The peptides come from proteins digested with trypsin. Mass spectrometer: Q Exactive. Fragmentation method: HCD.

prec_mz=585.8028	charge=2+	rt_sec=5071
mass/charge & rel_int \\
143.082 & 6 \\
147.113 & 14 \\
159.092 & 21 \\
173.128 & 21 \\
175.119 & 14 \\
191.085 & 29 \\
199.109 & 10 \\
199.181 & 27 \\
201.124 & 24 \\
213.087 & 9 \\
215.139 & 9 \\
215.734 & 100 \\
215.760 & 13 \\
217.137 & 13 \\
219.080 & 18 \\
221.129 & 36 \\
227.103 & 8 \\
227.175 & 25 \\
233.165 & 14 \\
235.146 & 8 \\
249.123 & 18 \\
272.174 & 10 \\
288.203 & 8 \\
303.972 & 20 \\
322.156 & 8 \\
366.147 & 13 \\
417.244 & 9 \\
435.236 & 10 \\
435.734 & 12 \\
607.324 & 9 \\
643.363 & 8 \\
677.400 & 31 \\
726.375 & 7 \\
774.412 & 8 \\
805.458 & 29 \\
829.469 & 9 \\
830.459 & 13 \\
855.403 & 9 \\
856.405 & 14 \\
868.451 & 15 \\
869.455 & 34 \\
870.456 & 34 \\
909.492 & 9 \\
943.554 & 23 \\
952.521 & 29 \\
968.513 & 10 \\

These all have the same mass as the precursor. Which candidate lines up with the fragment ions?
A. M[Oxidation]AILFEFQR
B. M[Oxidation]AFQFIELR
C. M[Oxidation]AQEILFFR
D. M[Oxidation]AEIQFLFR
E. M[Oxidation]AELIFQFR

Candidate B. Matched b and y ions per candidate: 3 for A, 8 for B, 3 for C, 3 for D and 3 for E.

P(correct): 99%
Assignments:
175.12: y1
288.20: y2
417.24: y3
677.40: y5
805.46: y6
952.52: y7
219.08: b2
366.15: b3
191.09: a2